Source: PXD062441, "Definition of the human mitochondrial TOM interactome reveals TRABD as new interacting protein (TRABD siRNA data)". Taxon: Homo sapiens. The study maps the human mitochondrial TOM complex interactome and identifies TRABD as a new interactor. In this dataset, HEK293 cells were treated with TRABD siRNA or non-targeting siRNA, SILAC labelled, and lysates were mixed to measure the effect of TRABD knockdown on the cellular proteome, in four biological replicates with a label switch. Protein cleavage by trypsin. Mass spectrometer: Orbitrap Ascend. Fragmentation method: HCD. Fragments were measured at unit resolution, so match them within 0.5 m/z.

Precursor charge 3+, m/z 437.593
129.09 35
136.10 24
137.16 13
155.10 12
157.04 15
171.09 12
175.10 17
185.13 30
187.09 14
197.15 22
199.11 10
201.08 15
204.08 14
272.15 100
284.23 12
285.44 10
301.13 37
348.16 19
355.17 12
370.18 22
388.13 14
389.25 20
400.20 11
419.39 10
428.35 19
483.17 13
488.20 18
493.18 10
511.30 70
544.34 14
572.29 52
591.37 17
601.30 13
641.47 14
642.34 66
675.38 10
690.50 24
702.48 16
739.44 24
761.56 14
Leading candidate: none found